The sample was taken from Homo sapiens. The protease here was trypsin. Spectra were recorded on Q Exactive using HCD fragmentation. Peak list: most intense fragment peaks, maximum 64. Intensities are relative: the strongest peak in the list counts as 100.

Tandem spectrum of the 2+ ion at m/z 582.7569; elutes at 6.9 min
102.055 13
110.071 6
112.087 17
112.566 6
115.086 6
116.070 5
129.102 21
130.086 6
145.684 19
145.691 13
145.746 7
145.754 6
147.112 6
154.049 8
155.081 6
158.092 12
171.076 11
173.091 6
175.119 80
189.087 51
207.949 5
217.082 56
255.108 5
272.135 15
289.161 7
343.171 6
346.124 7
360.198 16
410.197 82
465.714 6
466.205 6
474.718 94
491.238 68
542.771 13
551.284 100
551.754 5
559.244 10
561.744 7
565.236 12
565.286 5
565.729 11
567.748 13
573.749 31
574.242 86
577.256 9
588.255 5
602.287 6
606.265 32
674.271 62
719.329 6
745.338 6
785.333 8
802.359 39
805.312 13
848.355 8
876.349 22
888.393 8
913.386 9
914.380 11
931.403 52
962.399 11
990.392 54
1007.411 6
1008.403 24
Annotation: 175.119 = y1, 289.161 = y2, 360.198 = y3, 491.238 = y4, 606.265 = y5, 410.197 = y7^2, 474.718 = y8^2, 217.082 = b2, 346.124 = b3, 559.244 = b5, 674.271 = b6, 805.312 = b7, 876.349 = b8, 990.392 = b9, 158.092 = y1-NH3, 272.135 = y2-NH3, 343.171 = y3-NH3, 588.255 = y5-H2O, 745.338 = y6-NH3, 802.359 = y7-NH3, 931.403 = y8-NH3, 465.714 = y8-H2O^2, 466.205 = y8-NH3^2, 189.087 = a2, 848.355 = a8, 962.399 = a9, 573.749 = precursor-H2O^2, 574.242 = precursor-NH3^2, 102.055 = Imm-E, 112.087 = Imm-R-NH3
Peptide: SEEGRDMANR, 0.99
Modified residues: none
Monoisotopic mass: 1163.4989 Da
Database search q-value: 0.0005
Source protein: Rho-related GTP-binding protein RhoC (RHOC, P08134)
Location: 141-150
Organism: Homo sapiens
Precursor neutral mass: 1163.499 Da
Residues whose order the peaks leave open: S1-E2, G4-R5